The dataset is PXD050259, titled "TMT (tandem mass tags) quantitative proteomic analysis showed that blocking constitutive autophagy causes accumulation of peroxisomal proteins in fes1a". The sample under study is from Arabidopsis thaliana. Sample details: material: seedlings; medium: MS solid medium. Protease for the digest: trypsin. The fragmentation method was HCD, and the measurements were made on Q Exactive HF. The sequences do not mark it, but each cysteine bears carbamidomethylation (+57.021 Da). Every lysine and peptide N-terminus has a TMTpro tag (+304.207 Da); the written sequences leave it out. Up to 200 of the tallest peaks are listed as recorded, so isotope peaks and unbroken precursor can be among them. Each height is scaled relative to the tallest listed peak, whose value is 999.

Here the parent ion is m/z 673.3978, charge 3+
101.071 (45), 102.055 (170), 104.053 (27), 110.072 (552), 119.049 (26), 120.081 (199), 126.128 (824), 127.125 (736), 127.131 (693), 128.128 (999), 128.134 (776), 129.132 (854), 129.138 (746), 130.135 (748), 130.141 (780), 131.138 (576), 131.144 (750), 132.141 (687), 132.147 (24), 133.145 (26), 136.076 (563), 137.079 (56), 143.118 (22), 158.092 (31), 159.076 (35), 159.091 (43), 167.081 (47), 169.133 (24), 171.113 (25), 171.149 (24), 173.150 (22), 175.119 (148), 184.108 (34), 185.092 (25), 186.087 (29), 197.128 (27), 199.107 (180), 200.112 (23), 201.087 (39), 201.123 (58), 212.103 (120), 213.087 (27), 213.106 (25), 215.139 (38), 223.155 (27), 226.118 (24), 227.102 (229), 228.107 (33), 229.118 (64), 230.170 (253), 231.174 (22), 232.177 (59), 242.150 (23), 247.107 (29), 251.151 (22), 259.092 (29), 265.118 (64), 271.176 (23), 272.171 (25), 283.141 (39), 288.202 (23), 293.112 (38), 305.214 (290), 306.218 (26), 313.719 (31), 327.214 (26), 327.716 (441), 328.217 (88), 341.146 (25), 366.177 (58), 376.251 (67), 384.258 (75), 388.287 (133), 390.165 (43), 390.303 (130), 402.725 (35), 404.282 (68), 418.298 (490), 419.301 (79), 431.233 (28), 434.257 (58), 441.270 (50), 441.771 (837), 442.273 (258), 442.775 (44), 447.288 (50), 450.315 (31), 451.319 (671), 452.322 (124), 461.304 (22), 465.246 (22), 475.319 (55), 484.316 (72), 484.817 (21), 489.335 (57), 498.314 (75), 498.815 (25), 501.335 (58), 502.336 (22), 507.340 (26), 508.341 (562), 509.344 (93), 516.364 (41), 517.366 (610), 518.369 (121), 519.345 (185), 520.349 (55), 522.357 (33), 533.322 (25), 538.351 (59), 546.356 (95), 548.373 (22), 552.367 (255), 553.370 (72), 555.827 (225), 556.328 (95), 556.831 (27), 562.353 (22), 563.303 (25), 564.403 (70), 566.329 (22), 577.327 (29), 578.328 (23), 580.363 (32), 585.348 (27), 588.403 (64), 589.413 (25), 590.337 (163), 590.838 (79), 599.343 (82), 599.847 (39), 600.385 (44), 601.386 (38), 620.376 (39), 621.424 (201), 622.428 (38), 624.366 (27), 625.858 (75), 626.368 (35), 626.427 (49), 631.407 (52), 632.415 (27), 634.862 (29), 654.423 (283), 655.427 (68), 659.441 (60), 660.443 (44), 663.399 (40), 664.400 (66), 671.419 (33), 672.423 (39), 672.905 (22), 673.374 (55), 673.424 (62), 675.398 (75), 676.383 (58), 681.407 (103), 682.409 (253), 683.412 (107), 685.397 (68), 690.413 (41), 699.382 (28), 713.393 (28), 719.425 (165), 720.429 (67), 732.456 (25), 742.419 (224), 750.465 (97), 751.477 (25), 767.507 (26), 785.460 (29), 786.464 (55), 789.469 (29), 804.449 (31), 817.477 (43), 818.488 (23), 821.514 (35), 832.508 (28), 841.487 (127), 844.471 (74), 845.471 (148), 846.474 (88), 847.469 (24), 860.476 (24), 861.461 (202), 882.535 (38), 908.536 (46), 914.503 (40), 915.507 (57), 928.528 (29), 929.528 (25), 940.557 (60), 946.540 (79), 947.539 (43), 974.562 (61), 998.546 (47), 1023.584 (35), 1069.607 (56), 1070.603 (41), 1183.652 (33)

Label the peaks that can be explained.
102.055 immonium E, 110.072 immonium H, 126.128 reporter, 127.125 reporter, 127.131 reporter, 128.128 reporter, 128.134 reporter, 129.132 reporter, 129.138 reporter, 130.135 reporter, 130.141 reporter, 131.138 reporter, 131.144 reporter, 132.141 reporter, 132.147 reporter, 133.145 reporter, 143.118 IG-CO internal, 159.076 SA internal, 171.113 IG internal, 201.087 AE internal, 201.123 ID-CO internal, 223.155 HI-CO internal, 229.118 ID internal, 251.151 HI internal, 305.214 cleaved tag, 306.218 cleaved tag isotope, 327.716 b3(2+), 328.217 b3(2+) isotope, 366.177 HID internal, 384.258 b4(2+), 390.303 a1, 418.298 b1, 419.301 b1 isotope, 441.771 b5(2+), 442.273 b5(2+) isotope, 442.775 b5(2+) 2nd isotope, 451.319 y1, 452.322 y1 isotope, 465.246 VHID internal, 498.314 b6(2+), 498.815 b6(2+) isotope, 508.341 y2, 509.344 y2 isotope, 517.366 b2, 518.369 b2 isotope, 555.827 b7(2+), 556.328 b7(2+) isotope, 556.831 b7(2+) 2nd isotope, 590.337 b8-H2O(2+), 590.838 b8-H2O(2+) isotope, 599.343 b8(2+), 599.847 b8(2+) isotope, 621.424 y3, 622.428 y3 isotope, 625.858 b9-H2O(2+), 626.427 a3, 634.862 b9(2+), 654.423 b3, 655.427 b3 isotope, 699.382 b10(2+), 732.456 y4-H2O, 750.465 y4, 767.507 b4, 882.535 b5, 908.536 y6

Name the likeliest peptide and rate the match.
IVHIDIDSAEIGK
Conf.: confident

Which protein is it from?
Acetolactate synthase, chloroplastic (ALS, P17597), residues 391 to 403; the same sequence is also encoded elsewhere (other genes: 3).

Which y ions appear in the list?
y1, y2, y3, y4 and y6.

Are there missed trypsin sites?
No missed sites.